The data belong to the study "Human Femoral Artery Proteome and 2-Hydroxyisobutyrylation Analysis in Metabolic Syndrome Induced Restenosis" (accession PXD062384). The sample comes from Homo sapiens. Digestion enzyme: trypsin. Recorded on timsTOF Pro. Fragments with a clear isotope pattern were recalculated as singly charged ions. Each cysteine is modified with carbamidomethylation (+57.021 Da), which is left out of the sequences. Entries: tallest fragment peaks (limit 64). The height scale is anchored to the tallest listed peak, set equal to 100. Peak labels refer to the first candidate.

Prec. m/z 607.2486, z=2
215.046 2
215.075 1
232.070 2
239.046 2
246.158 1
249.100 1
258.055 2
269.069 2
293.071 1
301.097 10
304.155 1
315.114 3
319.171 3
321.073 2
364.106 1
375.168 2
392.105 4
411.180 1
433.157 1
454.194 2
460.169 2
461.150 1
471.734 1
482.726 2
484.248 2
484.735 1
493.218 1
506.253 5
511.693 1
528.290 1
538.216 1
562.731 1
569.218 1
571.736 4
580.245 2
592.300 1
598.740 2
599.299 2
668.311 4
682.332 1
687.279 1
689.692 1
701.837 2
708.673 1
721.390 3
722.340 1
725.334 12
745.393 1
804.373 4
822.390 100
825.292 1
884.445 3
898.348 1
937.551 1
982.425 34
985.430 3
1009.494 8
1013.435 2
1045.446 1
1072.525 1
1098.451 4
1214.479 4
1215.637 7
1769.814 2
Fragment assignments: [(319.171, "y3"), (668.311, "y5"), (725.334, "y6"), (822.390, "y7"), (982.425, "y8"), (571.736, "y9^2"), (232.070, "b2"), (392.105, "b3"), (804.373, "y7-18"), (562.731, "y9-18^2"), (364.106, "a3"), (598.740, "p-17^2"), (315.114, "int(CPG)")]
Candidates, best first:
- ACCPGYWGSR (confident)
Precursor error: +1.8 ppm
Explained intensity: 62%
Source protein: Stabilin-1 (STAB1, Q9NY15)
Organism: Homo sapiens
Measured neutral mass: 1212.483 Da
Order taken from the database: Y6-W7, G8-R10